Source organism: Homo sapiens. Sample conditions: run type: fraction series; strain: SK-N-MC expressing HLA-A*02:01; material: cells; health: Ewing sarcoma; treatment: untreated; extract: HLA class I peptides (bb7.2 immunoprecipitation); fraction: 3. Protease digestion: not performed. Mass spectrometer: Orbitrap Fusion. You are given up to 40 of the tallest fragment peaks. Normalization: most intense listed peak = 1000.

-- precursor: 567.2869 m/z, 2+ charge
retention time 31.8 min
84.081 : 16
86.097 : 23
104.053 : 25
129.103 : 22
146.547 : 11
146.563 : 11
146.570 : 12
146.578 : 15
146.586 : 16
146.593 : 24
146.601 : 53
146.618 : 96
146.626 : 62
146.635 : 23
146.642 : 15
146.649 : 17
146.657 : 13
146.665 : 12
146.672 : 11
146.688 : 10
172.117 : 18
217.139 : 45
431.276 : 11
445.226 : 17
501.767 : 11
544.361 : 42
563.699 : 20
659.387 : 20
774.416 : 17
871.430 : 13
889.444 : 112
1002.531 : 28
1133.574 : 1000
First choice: MLDDDKRQL
Confidence in the match: firm
Theoretical neutral mass: 1132.5547 Da | Bonds covered: 5 of 8 | Source protein: Claspin (CLSPN, Q9HAW4) | Species: Homo sapiens | Stretches of unproven order: K6-L9
Assignments: 84.081 [imm K-NH3]; 86.097 [imm L/I]; 104.053 [imm M]; 217.139 [a2]; 445.226 [y7^2]; 501.767 [y8^2]; 544.361 [y4]; 659.387 [y5]; 774.416 [y6]; 871.430 [y7-H2O]; 889.444 [y7]; 1002.531 [y8]; 1133.574 [parent]